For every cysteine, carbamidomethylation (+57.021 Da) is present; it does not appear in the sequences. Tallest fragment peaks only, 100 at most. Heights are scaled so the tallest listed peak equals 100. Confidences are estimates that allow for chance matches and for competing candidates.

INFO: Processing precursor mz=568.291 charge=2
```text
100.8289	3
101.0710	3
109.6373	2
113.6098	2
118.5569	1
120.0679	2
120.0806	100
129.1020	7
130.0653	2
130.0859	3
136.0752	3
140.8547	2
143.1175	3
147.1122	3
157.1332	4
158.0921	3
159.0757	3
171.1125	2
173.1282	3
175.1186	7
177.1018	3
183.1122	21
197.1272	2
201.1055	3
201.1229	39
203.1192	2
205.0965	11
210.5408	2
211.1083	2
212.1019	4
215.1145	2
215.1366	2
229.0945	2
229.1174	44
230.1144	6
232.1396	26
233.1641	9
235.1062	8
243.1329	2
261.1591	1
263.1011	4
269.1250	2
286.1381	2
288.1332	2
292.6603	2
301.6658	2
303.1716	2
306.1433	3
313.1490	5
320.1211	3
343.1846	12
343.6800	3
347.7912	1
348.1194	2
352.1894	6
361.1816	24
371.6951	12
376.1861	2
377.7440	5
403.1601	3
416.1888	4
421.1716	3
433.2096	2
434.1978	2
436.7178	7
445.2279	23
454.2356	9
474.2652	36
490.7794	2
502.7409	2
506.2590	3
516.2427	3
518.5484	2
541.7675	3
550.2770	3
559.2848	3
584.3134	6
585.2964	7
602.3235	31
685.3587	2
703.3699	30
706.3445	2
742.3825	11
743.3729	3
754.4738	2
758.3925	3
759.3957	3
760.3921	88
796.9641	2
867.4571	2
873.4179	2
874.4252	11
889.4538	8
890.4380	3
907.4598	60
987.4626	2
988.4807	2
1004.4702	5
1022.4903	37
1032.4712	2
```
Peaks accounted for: 175.1186 y1 +R, 232.1396 y2 +G, 361.1816 y3 +E, 474.2652 y4 +I, 602.3235 y5 +Q, 301.6658 y5(2+), 703.3699 y6 +T, 352.1894 y6(2+), 760.3921 y7 +G, 907.4598 y8 +F, 454.2356 y8(2+), 1022.4903 y9 +D, 229.1174 b2 +LD, 376.1861 b3 +F, 433.2096 b4 +G, 158.0921 y1-NH3, 215.1145 y2-NH3, 584.3134 y5-H2O, 585.2964 y5-NH3, 292.6603 y5-H2O(2+), 685.3587 y6-H2O, 343.1846 y6-H2O(2+), 343.6800 y6-NH3(2+), 742.3825 y7-H2O, 743.3729 y7-NH3, 371.6951 y7-H2O(2+), 889.4538 y8-H2O, 890.4380 y8-NH3, 445.2279 y8-H2O(2+), 1004.4702 y9-H2O, 502.7409 y9-H2O(2+), 211.1083 b2-H2O, 516.2427 b5-H2O, 201.1229 a2, 559.2848 precursor-H2O(2+), 159.0757 int(GT), 177.1018 int(FG-CO), 205.0965 int(FG), 212.1019 int(TQ-H2O), 215.1366 int(IE-CO), 230.1144 int(TQ), 235.1062 int(DF-CO), 243.1329 int(IE), 263.1011 int(DF), 288.1332 int(FGT-H2O), 306.1433 int(FGT), 320.1211 int(DFG), 421.1716 int(DFGT), 101.0710 imm Q, 120.0806 imm F
Shortlist: {"LDFGTQIEGR": "99%"}
Mods: none | Calculated mass: 1134.5669 Da | Cleavages seen: 9 of 9 | Protein's organism: Marchantia polymorpha | Neutral mass: 1134.567 Da | Order not fixed by the main ion series: none

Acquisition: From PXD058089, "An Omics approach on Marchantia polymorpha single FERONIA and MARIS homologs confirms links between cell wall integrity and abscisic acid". The sample was taken from Marchantia polymorpha. The sample: run type: fraction series; material: thallus with rhizoids; pooled conditions: Tak-1, Tak-2, Mpfer-1, Mpmri-1; extract: strong cation exchange fractionation; fraction: SCX fraction 7. Digestion: trypsin. Instrument: Q Exactive Plus, HCD.